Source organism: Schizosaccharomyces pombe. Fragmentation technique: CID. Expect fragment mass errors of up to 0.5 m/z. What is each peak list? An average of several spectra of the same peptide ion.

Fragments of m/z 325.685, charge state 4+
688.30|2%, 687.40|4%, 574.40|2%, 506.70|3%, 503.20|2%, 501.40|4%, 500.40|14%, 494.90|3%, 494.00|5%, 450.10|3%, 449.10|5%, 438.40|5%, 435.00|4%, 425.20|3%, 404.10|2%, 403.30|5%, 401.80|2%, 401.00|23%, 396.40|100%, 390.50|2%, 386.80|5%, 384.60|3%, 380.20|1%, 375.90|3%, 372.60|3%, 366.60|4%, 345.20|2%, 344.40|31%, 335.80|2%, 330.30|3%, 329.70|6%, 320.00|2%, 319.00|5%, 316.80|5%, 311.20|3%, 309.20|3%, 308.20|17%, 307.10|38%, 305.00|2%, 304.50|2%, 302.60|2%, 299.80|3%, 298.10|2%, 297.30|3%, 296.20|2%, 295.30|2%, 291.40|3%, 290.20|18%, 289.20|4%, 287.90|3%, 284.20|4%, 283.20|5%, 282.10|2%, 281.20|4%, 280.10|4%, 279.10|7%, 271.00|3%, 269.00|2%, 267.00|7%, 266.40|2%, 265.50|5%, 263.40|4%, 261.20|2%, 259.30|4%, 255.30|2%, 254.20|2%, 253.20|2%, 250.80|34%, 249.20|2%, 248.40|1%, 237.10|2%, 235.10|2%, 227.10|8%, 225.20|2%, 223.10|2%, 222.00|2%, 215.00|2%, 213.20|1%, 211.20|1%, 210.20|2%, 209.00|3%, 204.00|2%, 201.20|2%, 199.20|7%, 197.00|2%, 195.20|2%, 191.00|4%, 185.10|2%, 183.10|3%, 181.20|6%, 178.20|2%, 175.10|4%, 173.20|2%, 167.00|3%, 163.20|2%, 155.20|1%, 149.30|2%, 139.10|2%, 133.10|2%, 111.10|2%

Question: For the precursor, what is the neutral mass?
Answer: 1298.711 Da, i.e. (m/z − 1.00728) × 4.

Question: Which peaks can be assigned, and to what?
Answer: {"175.10": "y1 +R", "290.20": "y2 +D", "403.30": "y3 +L", "500.40": "y4 +P", "307.10": "y5++ +L", "396.40": "y10+++", "185.10": "b2 +IA", "687.40": "b6", "344.40": "b6++", "401.00": "b7++ +L", "250.80": "y4++ or y6+++", "404.10": "y3 13C", "501.40": "y4 13C", "688.30": "b6 13C"}

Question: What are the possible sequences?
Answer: IAEHVHLPLDR
Probability: 99%

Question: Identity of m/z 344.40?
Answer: Ion b6++ is the peak at m/z 344.40: the first 6 residues (IAEHVH), charge 2+.

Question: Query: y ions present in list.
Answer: y1, y2, y3, y4, y5 and y10.

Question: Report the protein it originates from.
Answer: tRNA (32-2'-O)-methyltransferase regulator trm732 (trm732, O60081), residues 1476 to 1486.